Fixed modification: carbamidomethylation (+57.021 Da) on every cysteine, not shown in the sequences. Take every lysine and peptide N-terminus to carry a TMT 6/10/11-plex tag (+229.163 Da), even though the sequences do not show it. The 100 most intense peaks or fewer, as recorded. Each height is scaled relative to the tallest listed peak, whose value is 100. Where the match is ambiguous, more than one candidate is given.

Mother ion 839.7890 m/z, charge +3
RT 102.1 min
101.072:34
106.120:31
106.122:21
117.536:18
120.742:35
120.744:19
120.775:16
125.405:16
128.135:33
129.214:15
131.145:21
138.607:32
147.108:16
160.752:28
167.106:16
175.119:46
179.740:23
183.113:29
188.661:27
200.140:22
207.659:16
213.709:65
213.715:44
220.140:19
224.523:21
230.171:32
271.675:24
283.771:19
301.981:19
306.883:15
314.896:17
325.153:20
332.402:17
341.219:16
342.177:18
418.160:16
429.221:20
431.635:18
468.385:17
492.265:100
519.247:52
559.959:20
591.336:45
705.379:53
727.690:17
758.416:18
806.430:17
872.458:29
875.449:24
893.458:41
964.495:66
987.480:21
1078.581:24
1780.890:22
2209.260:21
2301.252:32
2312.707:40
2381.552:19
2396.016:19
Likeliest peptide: FDVNTSAIQVLIDQVNNLER
Match confidence: probable
Modifications: only the fixed ones | Molecular formula: C107[13C]4H182N29[15N]O36 | Monoisotopic mass: 2516.3438 Da | Error: +0.6 ppm | Intensity explained: 37% | Backbone bonds with an ion: 9 of 19 | From protein: Clathrin heavy chain (Chc, P29742) | Residues: 1076-1095 | Measured neutral mass: 2516.345 Da
Labelled peaks: 101.07 imm(Q); 128.14 reporter; 131.15 reporter; 175.12 y1; 230.17 cleaved tag; 341.22 internal IQV; 342.18 internal QVN; 492.27 b2; 591.34 b3; 705.38 b4; 806.43 b5; 872.46 y7; 875.45 b6-H2O; 893.46 b6; 964.50 b7; 987.48 y8

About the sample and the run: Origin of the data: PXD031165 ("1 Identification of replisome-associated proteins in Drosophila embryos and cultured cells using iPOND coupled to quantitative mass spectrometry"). The sample originates from Drosophila melanogaster. Protease for the digest: trypsin. The fragmentation method was HCD.